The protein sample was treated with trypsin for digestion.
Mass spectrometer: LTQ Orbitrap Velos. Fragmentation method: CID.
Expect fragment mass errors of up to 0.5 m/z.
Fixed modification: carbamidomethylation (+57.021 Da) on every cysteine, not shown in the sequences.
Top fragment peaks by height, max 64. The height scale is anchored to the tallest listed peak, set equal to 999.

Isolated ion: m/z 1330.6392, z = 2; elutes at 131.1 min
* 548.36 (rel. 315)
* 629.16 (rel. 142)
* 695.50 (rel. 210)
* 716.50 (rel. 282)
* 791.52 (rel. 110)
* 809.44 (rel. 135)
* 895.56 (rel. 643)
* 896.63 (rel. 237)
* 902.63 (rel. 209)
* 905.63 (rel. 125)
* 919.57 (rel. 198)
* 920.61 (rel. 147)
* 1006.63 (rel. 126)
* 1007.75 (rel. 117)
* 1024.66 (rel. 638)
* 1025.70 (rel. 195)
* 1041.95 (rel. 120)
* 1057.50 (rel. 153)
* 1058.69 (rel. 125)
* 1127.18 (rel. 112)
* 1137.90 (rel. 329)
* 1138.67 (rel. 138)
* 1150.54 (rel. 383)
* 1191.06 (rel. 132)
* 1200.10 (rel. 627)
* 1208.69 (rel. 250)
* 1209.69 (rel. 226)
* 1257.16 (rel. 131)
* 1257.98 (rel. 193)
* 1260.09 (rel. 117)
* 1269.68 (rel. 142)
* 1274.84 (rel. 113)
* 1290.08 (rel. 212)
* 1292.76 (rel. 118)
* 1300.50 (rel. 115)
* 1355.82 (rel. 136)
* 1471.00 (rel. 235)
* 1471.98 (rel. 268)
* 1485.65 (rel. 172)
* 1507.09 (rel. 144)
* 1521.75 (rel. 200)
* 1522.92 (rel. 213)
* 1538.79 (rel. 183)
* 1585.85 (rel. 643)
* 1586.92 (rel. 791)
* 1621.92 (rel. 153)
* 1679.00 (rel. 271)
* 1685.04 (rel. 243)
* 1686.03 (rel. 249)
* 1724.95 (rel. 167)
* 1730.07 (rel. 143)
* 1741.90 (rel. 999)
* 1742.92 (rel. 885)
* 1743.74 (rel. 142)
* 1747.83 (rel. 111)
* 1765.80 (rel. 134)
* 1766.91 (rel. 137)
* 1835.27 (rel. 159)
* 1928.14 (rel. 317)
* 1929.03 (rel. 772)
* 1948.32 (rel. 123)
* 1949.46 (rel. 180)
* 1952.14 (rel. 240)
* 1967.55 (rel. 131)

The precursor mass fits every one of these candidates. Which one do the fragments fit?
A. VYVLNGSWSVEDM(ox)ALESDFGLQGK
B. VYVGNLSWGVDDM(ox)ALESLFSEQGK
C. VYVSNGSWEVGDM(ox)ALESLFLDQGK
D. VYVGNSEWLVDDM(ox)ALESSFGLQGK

B, namely VYVGNLSWGVDDM(ox)ALESLFSEQGK. Matching b and y ions: 5 for A, 16 for B, 0 for C and 0 for D.

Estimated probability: 99%
Labelled peaks:
y5	548.36
y6	695.50
b7-NH3	716.50
y7-NH3	791.52
y8	895.56
y8 isotope	896.63
b8-NH3	902.63
b8	919.57
b8 isotope	920.61
y9-H2O	1006.63
y9	1024.66
y9 isotope	1025.70
y10	1137.90
y11	1208.69
y11 isotope	1209.69
y12	1355.82
y13	1471.00
y13 isotope	1471.98
y14	1585.85
y14 isotope	1586.92
y15	1685.04
y15 isotope	1686.03
y16-NH3	1724.95
y16	1741.90
y16 isotope	1742.92
b16-H2O	1747.83
b16	1765.80
b16 isotope	1766.91
y17	1928.14